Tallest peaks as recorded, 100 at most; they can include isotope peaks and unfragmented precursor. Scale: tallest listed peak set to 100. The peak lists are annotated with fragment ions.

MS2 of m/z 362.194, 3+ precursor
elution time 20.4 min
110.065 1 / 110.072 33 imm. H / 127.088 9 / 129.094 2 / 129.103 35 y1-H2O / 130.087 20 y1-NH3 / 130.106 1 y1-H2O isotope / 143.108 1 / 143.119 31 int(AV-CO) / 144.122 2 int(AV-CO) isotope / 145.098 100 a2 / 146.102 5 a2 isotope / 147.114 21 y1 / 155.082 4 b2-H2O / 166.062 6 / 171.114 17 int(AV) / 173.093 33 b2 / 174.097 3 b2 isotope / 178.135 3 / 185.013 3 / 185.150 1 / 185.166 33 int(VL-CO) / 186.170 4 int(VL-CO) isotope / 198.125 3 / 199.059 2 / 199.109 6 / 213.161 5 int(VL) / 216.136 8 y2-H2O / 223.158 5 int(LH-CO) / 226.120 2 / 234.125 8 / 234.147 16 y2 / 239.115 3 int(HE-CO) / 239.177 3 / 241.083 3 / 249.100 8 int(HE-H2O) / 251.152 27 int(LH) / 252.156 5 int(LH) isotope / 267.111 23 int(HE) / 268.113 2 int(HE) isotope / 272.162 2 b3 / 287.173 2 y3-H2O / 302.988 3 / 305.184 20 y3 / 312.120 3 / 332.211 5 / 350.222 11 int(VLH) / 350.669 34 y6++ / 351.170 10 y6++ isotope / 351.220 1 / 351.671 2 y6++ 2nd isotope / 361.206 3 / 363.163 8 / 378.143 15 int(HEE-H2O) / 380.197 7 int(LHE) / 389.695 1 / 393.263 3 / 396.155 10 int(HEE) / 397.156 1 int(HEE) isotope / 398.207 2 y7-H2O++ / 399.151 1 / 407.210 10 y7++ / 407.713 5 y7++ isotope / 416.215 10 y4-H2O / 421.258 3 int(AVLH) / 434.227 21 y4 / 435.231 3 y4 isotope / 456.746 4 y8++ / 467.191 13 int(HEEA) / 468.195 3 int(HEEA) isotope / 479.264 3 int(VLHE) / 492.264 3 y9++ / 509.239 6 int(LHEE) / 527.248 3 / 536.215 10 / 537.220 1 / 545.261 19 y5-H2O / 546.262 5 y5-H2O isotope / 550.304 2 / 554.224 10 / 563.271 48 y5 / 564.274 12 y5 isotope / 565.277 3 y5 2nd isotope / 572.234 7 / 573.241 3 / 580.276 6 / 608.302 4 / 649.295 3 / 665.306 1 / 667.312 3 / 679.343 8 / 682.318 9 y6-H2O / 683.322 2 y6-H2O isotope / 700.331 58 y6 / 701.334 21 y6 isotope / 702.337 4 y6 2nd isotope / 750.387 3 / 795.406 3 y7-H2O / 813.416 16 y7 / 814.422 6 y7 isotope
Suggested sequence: TAVLHEEASK
ID confidence: 99%
Modifications: none; Chemical formula: C46H77N13O17; Calculated mass: 1083.5560 Da; Bonds covered: 9 of 9; Organism: Homo sapiens; Measured neutral mass: 1083.560 Da; Residues whose order the peaks leave open: none

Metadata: The sample analysed here came from Homo sapiens. Fragmentation | HCD.